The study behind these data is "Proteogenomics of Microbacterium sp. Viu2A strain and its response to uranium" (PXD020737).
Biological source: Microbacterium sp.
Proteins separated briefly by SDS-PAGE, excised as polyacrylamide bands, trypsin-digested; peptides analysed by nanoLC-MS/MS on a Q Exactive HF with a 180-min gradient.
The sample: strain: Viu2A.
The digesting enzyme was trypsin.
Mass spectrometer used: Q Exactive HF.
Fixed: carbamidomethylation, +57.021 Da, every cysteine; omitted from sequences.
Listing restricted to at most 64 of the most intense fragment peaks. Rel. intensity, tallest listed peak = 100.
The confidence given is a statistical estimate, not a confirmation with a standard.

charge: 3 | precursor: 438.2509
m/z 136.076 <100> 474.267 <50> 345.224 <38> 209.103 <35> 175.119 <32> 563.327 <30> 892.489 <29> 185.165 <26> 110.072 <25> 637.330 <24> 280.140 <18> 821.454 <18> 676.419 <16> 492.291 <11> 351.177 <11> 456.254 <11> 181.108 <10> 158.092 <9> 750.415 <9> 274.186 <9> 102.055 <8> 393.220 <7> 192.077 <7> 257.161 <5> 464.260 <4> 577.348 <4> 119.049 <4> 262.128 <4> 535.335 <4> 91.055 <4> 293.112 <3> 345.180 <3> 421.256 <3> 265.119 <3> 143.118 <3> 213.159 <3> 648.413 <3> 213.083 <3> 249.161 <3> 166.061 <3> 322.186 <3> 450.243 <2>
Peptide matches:
1. VIAHAALYEAVR (0.99)
Mods: none; Formula: C60H97N17O16; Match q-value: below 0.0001; Neutral mass: 1311.731 Da
Identified fragments:
imm(E): 102.055
imm(H): 110.072
imm(Y): 136.076
y1-NH3+: 158.092
y1+: 175.119
int. AH-CO: 181.108
a2+: 185.165
int. AH: 209.103
b2+: 213.159
y2-NH3+: 257.161
int. YE-CO: 265.119
y2+: 274.186
int. AHA: 280.140
int. YE: 293.112
int. IAH: 322.186
y3+: 345.224
int. AHAA: 351.177
b4+: 421.256
y4-H2O+: 456.254
y4+: 474.267
b5+: 492.291
a6+: 535.335
b6+: 563.327
y5+: 637.330
b7+: 676.419
y6+: 750.415
y7+: 821.454
y8+: 892.489